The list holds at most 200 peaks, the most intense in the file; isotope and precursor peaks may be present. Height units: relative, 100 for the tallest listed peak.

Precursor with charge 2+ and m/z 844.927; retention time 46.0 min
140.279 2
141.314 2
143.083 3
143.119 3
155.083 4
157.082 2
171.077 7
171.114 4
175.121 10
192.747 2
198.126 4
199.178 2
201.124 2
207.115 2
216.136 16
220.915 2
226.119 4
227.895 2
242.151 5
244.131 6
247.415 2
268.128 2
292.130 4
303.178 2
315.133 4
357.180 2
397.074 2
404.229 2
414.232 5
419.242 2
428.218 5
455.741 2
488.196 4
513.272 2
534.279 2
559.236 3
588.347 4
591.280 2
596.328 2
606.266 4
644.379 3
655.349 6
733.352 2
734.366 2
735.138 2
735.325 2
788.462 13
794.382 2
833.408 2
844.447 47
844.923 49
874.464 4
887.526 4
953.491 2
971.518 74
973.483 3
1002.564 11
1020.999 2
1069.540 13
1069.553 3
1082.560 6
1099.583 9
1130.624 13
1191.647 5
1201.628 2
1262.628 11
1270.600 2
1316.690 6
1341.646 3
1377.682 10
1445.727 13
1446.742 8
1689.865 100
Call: [+57.0215]-SVEDAQDVSLALTQR (0.70)
Measured neutral mass: 1687.839 Da
Marked peaks:
175.121 y(1)
216.136 a(2)
226.119 b(2)-H2O
244.131 b(2)
303.178 y(2)
315.133 int. DAQ
404.229 y(3)
488.196 b(4)
559.236 b(5)
588.347 y(5)
788.462 y(7)
844.923 p++
887.526 y(8)
1002.564 y(9)
1130.624 y(10)
1316.690 y(12)
1445.727 y(13)
1446.742 y(13) isotope

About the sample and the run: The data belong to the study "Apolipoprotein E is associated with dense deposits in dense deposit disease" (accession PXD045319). The sample was taken from Homo sapiens. Sample details: material: laser-microdissected glomeruli (FFPE kidney biopsy); clinical group: dense deposit disease. Protein digestion was performed with trypsin.